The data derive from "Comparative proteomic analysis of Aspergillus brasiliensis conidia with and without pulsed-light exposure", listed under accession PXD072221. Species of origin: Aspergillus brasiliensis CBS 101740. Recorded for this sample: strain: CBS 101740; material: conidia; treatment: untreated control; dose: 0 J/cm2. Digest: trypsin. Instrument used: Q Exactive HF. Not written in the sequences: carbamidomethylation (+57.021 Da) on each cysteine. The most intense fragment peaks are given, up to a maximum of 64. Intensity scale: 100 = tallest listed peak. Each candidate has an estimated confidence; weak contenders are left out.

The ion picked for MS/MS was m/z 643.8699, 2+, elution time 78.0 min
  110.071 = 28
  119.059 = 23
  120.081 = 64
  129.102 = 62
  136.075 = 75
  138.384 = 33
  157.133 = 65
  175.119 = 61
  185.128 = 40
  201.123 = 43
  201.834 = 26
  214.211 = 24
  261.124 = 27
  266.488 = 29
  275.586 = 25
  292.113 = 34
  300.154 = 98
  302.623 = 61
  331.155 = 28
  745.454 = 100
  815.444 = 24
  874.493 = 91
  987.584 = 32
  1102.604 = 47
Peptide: LADLESAVSLLR - 0.90
Modified residues: none
Theoretical neutral mass: 1285.7242 Da
Precursor mass error: +0.8 ppm
Matched intensity: 51%
Bond coverage: 5 of 11
Assigned peaks:
  110.071 = 28 "?"
  119.059 = 23 "?"
  120.081 = 64 "?"
  129.102 = 62 "?"
  136.075 = 75 "?"
  138.384 = 33 "?"
  157.133 = 65 "a2"
  175.119 = 61 "y1"
  185.128 = 40 "b2"
  201.123 = 43 "internal SL"
  201.834 = 26 "?"
  214.211 = 24 "?"
  261.124 = 27 "?"
  266.488 = 29 "?"
  275.586 = 25 "?"
  292.113 = 34 "?"
  300.154 = 98 "b3"
  302.623 = 61 "?"
  331.155 = 28 "?"
  745.454 = 100 "y7"
  815.444 = 24 "?"
  874.493 = 91 "y8"
  987.584 = 32 "y9"
  1102.604 = 47 "y10"